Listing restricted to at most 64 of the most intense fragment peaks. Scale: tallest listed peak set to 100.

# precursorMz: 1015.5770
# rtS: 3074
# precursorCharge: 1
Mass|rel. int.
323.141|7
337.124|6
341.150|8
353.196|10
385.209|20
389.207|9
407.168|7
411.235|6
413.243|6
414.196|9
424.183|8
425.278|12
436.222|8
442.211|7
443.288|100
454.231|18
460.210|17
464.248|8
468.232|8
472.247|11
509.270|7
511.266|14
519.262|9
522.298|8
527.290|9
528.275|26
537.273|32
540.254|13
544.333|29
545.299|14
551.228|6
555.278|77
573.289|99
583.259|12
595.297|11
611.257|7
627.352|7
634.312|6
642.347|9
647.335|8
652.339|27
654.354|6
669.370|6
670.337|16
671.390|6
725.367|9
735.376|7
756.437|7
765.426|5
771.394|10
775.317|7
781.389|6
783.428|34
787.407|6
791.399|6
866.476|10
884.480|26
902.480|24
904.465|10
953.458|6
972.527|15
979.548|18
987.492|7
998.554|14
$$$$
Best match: LPSSSTPLTL - very high
Mods: none
Theoretical neutral mass: 1014.5597 Da
Mass error: +9.8 ppm
Matched intensity: 59%
From protein: Tandem C2 domains nuclear protein (TC2N, Q8N9U0)
Measured neutral mass: 1014.570 Da
Explained peaks: 443.288 [y4], 573.289 [b6], 555.278 [b6-H2O], 783.428 [b8], 544.333 [y5], 652.339 [b7-H2O], 884.480 [b9], 902.480 [y9], 385.209 [b4], 454.231 [b5-H2O], 460.210 [int. PSSST], 670.337 [b7], 998.554 [precursor-NH3], 545.299 [a6], 425.278 [y4-H2O], 472.247 [b5], 866.476 [b9-H2O], 642.347 [a7], 787.407 [y8-H2O], 413.243 [int. TPLT], 765.426 [b8-H2O]

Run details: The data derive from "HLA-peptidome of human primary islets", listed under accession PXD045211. Source organism: Homo sapiens. Sample conditions: material: pancreatic islets; clinical group: non-diabetic donor; treatment: none (untreated); extract: HLA class I-bound peptides (W6/32 immunoprecipitation). Protease digestion: not performed. Analysis was carried out on timsTOF SCP.